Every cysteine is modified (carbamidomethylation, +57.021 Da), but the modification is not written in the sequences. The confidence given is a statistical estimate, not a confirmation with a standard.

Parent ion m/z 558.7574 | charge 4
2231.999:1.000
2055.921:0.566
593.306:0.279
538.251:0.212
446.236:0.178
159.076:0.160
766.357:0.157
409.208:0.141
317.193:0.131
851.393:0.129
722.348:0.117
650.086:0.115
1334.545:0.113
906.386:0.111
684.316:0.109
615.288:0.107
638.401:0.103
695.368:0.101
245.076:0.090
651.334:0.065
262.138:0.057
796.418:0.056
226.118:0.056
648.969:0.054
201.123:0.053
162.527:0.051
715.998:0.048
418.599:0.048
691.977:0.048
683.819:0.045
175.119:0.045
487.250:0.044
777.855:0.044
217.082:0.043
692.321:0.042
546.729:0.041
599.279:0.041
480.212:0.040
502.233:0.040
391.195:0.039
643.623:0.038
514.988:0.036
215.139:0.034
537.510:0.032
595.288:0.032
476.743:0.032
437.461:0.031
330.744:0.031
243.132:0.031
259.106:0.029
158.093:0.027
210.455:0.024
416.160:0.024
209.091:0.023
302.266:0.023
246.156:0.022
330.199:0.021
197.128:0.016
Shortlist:
* SAEDKFSTHYDGKDIEFDK, 0.99
Formula: C98H142N24O36
Calculated monoisotopic mass: 2231.0019 Da
Mass error: -0.6 ppm
Intensity explained: 53%
Backbone bonds with an ion: 11 of 18
From protein: LOW QUALITY PROTEIN: microtubule-associated protein 1A-like (LOC113106275, A0A6P6PRR7)
Residues: 1800-1818
Precursor neutral mass: 2231.000 Da
Assignments: y2 = 262.138, y3 = 409.208, y4 = 538.251, y5 = 651.334, y6 = 766.357, y10++ = 615.288, y11++ = 683.819, y13++ = 777.855, y14++ = 851.393, y16+++ = 648.969, y17+++ = 691.977, b2 = 159.076, b9++ = 502.233, y3-H2O = 391.195, y17-H2O = 2055.921, precursor = 2231.999, int. HYD = 416.160

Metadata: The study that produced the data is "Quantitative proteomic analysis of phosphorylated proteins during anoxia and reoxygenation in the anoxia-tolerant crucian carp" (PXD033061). This sample is of Carassius carassius origin. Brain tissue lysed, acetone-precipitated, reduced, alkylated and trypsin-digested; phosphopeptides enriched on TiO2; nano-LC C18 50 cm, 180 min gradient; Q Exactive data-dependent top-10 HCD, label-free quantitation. The sample: material: brain; extract: phosphopeptides (TiO2 enrichment). The protease here was trypsin. What were the spectra measured on? Q Exactive.